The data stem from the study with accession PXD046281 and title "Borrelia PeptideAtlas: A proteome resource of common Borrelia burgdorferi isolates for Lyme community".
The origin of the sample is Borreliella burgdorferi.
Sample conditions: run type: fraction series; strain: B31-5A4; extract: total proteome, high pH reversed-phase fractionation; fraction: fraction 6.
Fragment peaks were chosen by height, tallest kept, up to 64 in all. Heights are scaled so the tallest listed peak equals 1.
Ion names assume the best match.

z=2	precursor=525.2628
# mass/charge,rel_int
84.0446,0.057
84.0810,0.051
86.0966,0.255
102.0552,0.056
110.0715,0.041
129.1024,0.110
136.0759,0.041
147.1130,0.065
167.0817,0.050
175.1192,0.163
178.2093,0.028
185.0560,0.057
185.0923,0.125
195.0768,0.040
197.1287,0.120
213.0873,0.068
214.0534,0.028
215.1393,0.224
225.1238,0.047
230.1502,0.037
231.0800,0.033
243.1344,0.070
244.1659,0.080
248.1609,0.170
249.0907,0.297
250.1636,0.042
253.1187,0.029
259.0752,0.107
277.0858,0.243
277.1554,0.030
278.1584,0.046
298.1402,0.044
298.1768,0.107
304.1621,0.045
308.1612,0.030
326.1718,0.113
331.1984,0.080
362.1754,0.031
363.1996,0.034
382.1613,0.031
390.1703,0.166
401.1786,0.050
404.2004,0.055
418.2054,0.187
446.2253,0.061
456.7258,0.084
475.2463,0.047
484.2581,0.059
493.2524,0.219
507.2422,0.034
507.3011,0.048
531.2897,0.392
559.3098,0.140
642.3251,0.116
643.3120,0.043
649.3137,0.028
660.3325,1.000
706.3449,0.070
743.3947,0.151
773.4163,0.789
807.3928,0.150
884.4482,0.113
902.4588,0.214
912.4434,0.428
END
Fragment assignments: 147.1130 [y1 +K] | 244.1659 [y2 +P] | 331.1984 [y3 +S] | 446.2253 [y4 +D] | 559.3098 [y5 +L] | 706.3449 [y6 +M(+15.99)] | 807.3928 [y7 +T] | 404.2004 [y7(2+)] | 243.1344 [b2 +EI] | 129.1024 [y1-H2O] | 743.3947 [y7-CH4SO] | 902.4588 [y8-H2O] | 225.1238 [b2-H2O] | 326.1718 [b3-H2O] | 102.0552 [a1] | 215.1393 [a2] | 362.1754 [internal ITM(+15.99)] | 84.0446 [immonium E-H2O] | 84.0810 [immonium K-NH3] | 86.0966 [immonium L/I]
Top candidate: EITM(+15.99)LDSPK (0.99)
Modified residues: oxidation on M4; Chemical formula: C44H76N10O17S; Calculated monoisotopic mass: 1048.5111 Da; Precursor error: -0.0 ppm; Intensity explained: 26%; Bond coverage: 7 of 8; Observed mass: 1048.511 Da; Order taken from the database: E1-I2